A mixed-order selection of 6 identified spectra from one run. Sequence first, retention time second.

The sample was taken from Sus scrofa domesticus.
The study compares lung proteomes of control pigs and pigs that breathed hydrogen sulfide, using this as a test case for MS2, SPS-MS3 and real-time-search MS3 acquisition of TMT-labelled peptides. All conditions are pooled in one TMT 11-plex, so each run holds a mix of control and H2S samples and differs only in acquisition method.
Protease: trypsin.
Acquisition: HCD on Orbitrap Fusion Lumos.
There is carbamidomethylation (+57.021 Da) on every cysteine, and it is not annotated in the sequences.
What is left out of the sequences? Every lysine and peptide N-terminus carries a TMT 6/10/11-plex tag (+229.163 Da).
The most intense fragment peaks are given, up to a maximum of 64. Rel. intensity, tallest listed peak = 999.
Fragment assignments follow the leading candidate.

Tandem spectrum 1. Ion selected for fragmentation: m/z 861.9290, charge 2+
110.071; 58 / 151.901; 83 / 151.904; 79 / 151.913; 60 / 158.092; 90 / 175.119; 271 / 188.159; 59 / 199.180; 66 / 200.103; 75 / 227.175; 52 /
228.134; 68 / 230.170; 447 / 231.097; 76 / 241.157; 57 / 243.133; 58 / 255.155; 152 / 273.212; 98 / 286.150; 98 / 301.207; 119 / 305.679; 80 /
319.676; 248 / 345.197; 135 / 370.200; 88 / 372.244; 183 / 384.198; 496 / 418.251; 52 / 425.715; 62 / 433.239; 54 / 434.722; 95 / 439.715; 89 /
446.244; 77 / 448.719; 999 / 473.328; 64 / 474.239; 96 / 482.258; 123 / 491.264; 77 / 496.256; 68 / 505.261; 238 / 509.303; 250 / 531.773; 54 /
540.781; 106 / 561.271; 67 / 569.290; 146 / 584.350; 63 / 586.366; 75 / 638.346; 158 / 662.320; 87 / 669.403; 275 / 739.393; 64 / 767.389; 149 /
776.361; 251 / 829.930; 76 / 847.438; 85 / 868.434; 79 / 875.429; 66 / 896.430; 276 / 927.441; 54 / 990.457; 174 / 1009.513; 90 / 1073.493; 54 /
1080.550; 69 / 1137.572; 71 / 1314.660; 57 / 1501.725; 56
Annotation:
175.12 → y1
586.37 → y5
345.20 → b1
474.24 → b2
561.27 → b3
662.32 → b4
776.36 → b5
875.43 → b6
990.46 → b7
158.09 → y1-17
286.15 → y2-17
669.40 → y6-64
1314.66 → y12-64
1073.49 → b8-64
446.24 → a2
847.44 → a6
829.93 → precursor-64^2
230.17 → whole tag
Call: DESTNVDM[Oxidation]ALVQR 99%
Elution time: 84.8 minutes

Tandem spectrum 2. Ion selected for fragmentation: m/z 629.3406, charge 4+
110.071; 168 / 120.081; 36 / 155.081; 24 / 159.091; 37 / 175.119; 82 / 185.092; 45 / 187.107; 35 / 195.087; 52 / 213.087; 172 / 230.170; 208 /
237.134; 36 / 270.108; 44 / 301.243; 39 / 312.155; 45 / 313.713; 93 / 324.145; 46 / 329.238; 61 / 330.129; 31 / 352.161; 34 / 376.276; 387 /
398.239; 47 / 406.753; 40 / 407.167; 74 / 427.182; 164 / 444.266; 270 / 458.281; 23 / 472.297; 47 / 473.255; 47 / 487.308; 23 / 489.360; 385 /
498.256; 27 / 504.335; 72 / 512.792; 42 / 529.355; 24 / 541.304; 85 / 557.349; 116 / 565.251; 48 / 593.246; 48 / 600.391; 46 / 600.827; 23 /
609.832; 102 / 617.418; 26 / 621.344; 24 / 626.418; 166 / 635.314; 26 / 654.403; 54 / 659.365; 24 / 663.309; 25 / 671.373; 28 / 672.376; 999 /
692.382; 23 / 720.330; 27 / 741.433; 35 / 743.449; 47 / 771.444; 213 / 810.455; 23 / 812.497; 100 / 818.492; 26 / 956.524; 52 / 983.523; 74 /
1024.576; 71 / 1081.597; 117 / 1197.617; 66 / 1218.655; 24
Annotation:
376.28 → y1
489.36 → y2
626.42 → y3
313.71 → y3^2
812.50 → y4
406.75 → y4^2
1024.58 → y6
512.79 → y6^2
1081.60 → y7
541.30 → y7^2
1218.66 → y8
609.83 → y8^2
659.37 → y9^2
329.24 → b1
444.27 → b2
557.35 → b3
672.38 → b4
771.44 → b5
983.52 → b7
1197.62 → b9
398.24 → y4-17^2
600.83 → y8-18^2
301.24 → a1
529.36 → a3
743.45 → a5
155.08 → internal-GP
185.09 → internal-PD-28
195.09 → internal-HG
213.09 → internal-PD
237.13 → internal-VH
270.11 → internal-GPD
312.16 → internal-DVP
324.15 → internal-WH
330.13 → internal-DVD
352.16 → internal-DVH
407.17 → internal-HGPD
427.18 → internal-DVPD
663.31 → internal-PDVDVH
110.07 → H immonium
159.09 → W immonium
230.17 → whole tag
Call: VDIDVPDVDVHGPDWHLK 99%
Elution time: 135.6 minutes

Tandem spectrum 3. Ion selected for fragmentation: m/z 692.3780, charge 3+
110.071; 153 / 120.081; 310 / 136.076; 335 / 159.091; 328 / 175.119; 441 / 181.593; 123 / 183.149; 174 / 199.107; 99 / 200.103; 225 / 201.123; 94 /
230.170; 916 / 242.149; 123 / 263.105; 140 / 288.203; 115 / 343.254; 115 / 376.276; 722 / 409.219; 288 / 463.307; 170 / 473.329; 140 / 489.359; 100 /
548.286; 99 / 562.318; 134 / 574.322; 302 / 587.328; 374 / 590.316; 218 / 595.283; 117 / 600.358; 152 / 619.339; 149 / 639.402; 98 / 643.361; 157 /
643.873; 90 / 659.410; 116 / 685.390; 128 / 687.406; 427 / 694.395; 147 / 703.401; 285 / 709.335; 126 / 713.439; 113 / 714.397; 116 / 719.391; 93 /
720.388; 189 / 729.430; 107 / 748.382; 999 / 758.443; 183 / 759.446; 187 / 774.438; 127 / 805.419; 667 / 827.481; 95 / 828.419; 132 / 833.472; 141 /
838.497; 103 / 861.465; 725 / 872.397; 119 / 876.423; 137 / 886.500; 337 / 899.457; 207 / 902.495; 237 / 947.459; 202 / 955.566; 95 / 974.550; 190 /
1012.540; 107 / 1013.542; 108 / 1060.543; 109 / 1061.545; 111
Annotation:
175.12 → y1
288.20 → y2
548.29 → y4
876.42 → y7
947.46 → y8
1060.54 → y9
590.32 → b4
703.40 → b5
774.44 → b6
902.50 → b7
639.40 → b5-64
685.39 → b5-18
838.50 → b7-64
230.17 → whole tag
1061.55 → y9 iso1
Call: M[Oxidation]VGGIAQIIAAQEEMLR 99%
Looks chimeric with: QGFGELLQAVPLADSFR (3+), giving y3 409.22, b3 562.32, y5 595.28, b4 619.34, b5 748.38, y7 805.42, b6 861.47, b7 974.55
Elution time: 155.8 minutes

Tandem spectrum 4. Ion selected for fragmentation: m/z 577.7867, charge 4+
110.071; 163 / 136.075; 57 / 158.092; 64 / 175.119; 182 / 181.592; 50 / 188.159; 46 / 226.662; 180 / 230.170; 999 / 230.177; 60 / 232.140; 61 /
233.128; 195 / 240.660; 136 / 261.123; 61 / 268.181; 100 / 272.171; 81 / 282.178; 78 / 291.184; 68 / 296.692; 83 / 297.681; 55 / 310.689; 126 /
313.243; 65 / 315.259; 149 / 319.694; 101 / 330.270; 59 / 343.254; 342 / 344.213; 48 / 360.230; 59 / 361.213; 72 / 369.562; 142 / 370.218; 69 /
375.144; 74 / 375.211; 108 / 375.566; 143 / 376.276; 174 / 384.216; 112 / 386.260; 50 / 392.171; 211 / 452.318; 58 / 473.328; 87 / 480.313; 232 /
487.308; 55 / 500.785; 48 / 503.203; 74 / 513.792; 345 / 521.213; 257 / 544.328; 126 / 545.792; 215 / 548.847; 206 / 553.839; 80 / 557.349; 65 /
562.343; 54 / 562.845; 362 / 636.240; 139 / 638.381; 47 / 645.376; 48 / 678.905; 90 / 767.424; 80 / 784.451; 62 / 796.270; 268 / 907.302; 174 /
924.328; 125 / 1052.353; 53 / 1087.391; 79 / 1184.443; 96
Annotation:
175.12 → y1
232.14 → y2
392.17 → y3
521.21 → y4
636.24 → y5
796.27 → y6
924.33 → y7
1087.39 → y8
1184.44 → y9
343.25 → b1
480.31 → b2
240.66 → b2^2
291.18 → b3^2
638.38 → b4
319.69 → b4^2
767.42 → b5
384.22 → b5^2
562.85 → b6^2
375.57 → b6^3
158.09 → y1-17
375.14 → y3-17
503.20 → y4-18
907.30 → y7-17
282.18 → b3-18^2
310.69 → b4-18^2
375.21 → b5-18^2
553.84 → b6-18^2
315.26 → a1
452.32 → a2
233.13 → internal-PY-28
261.12 → internal-PY
487.31 → internal-EK
544.33 → internal-GEK
645.38 → internal-TGEK
110.07 → H immonium
136.08 → Y immonium
230.17 → whole tag
Call: IHTGEKPYQCDECGR 99%
Elution time: 59.0 minutes

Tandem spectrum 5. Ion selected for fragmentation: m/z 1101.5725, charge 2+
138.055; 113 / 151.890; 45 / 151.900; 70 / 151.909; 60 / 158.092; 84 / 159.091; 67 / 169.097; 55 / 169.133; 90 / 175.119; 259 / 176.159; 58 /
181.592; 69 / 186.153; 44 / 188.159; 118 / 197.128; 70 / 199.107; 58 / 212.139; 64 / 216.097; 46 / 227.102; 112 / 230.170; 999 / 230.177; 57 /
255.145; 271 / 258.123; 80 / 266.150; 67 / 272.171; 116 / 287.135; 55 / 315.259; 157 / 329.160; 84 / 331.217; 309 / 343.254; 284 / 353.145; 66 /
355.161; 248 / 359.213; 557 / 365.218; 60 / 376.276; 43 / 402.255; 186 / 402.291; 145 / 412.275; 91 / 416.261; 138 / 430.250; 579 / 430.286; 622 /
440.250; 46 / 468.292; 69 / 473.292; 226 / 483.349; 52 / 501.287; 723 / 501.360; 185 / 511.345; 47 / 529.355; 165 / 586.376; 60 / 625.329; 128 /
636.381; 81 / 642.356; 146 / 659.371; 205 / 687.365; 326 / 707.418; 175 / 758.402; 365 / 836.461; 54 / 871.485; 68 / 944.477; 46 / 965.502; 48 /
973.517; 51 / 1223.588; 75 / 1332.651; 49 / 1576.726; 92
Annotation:
175.12 → y1
416.26 → y3
642.36 → y5
944.48 → y9
359.21 → b1
430.25 → b2
501.29 → b3
687.37 → b4
758.40 → b5
871.49 → b6
158.09 → y1-17
625.33 → y5-17
331.22 → a1
402.26 → a2
473.29 → a3
659.37 → a4
199.11 → internal-TP
216.10 → internal-TN
227.10 → internal-PE
258.12 → internal-AW
287.14 → internal-TNA
329.16 → internal-AAW
355.16 → internal-PEQ
159.09 → W immonium
230.17 → whole tag
Call: EAAWAITNATSGGTPEQIR 99%
Elution time: 120.8 minutes

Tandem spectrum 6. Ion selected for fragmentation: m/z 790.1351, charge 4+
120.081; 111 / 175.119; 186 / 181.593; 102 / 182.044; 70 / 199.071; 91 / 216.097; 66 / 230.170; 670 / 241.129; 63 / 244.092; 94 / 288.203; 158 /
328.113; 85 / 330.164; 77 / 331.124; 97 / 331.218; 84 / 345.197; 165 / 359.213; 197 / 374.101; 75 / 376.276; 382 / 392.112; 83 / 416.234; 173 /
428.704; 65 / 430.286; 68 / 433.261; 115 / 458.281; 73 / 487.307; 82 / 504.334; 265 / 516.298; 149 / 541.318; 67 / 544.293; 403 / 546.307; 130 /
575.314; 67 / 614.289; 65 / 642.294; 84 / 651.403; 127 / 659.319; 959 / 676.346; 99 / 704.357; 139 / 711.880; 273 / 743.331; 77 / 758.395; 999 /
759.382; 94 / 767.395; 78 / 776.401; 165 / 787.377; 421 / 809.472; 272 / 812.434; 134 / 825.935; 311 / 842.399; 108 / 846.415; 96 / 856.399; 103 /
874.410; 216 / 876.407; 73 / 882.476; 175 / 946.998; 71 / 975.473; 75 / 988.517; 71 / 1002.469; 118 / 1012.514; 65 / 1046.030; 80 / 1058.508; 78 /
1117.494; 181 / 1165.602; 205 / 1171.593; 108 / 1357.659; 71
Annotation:
376.28 → y1
504.33 → y2
651.40 → y3
809.47 → y5
1165.60 → y9
711.88 → y11^2
776.40 → y12^2
825.94 → y13^2
882.48 → y14^2
947.00 → y15^2
359.21 → b1
416.23 → b2
544.29 → b3
659.32 → b4
787.38 → b5
874.41 → b6
1002.47 → b7
1117.49 → b8
487.31 → y2-17
767.40 → y12-18^2
642.29 → b4-17
856.40 → b6-18
331.22 → a1
516.30 → a3
759.38 → a5
846.42 → a6
216.10 → internal-QS
244.09 → internal-QD
330.16 → internal-VET
331.12 → internal-DQS
374.10 → internal-DM[Oxidation]E-18
392.11 → internal-DM[Oxidation]E
120.08 → F immonium
230.17 → whole tag
Call: EGQDQSQDM[Oxidation]ELVETRPSGDGTFQK isolated at M+1 90%
Elution time: 105.0 minutes